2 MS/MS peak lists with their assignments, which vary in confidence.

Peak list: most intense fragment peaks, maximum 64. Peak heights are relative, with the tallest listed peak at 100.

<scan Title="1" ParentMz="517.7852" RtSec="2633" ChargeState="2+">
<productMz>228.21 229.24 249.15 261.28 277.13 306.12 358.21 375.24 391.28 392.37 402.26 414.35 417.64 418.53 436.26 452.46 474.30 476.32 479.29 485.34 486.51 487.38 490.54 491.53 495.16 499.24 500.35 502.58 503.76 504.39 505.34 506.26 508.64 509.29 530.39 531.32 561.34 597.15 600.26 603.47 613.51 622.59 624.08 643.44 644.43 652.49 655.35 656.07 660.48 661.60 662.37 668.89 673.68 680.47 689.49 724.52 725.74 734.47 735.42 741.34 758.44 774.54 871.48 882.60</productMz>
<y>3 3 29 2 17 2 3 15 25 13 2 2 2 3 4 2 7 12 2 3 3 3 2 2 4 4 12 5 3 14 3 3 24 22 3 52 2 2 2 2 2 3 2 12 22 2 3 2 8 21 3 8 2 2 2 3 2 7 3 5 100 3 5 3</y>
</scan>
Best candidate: YLNLGVNNK 50% or YLNIGVNNK 50%
I/L variants: identical fragment masses.
Peak labels for the first candidate: y7 = 758.44; y5 = 531.32; a2 = 249.15; b3 = 391.28; precursor-18^2 = 508.64; y6 = 644.43; b2 = 277.13; y3 = 375.24; b4 = 504.39; b6-17 = 643.44; a4 = 476.32; b6 = 660.48; y4 = 474.30; b7 = 774.54; b4 iso1 = 505.34; b4-17 = 487.38; y3-17 = 358.21; b5 = 561.34; y2 = 261.28

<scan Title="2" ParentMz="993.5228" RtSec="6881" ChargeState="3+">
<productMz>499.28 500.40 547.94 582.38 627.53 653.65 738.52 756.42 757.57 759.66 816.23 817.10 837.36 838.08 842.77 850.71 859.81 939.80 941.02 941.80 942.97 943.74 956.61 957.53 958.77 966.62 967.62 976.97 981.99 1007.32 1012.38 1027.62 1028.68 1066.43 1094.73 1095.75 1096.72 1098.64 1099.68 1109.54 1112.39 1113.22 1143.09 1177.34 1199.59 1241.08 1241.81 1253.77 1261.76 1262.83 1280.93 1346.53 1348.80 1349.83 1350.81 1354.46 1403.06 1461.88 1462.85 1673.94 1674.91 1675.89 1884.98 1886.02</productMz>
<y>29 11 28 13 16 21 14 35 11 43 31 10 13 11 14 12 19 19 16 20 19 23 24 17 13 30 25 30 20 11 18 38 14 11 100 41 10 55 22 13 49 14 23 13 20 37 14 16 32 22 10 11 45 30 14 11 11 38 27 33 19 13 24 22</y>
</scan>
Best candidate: VRQDKEPLKPNPDLSYAANFLYMLR 50% or VRQDKEPIKPNPDLSYAANFLYMLR 50%
I/L variants: identical fragment masses.
Peak labels for the first candidate: b9 = 1094.73; y9 = 1098.64; y19^2 = 1112.39; y11 = 1348.80; b13^2 = 759.66; b9 iso1 = 1095.75; y8 = 1027.62; y12 = 1461.88; y21^2 = 1241.08; b6 = 756.42; y14 = 1673.94; y10 = 1261.76; b14^2 = 816.23; b17^2 = 976.97; b8 = 966.62; y11 iso1 = 1349.83; b4 = 499.28; b9^2 = 547.94; y12 iso1 = 1462.85; y16 = 1884.98; y7 = 956.61; y10 iso1 = 1262.83; y16 iso1 = 1886.02; y9 iso1 = 1099.68; b11^2 = 653.65; b21^2 = 1199.59; b15^2 = 859.81; y14 iso1 = 1674.91; b18^2 = 1012.38; y7 iso1 = 957.53; b5 = 627.53; y8 iso1 = 1028.68; b6-18 = 738.52; y4 = 582.38; y14^2 = 837.36; b15-18^2 = 850.71; b24^2 = 1403.06; b23^2 = 1346.53; b6 iso1 = 757.57; b4 iso1 = 500.40; y17^2 = 1007.32; b22^2 = 1280.93

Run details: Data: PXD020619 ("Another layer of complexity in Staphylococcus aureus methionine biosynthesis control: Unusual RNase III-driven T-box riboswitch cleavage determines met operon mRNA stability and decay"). The sample was sourced from Staphylococcus aureus subsp. aureus str. Newman. The study examines how a T-box riboswitch and RNase III/RNase J-mediated RNA decay control the methionine biosynthesis operon metICFE-mdh in Staphylococcus aureus. For proteomics, bacteria grown in chemically defined medium without methionine were given methionine and sampled over time, both for label-free protein quantification and for protein half-life determination by a SILAC-style heavy/light arginine and lysine medium switch. Sample conditions: strain: Newman; material: cells; medium: chemically defined medium without methionine; treatment: methionine addition after methionine deprivation; dose: 10 mM methionine; time: 240 min after methionine addition; method: Orbitrap Elite, label-free. Protein cleavage by trypsin. Note that fragmentation was by CID. Expect fragment mass errors of up to 0.5 m/z.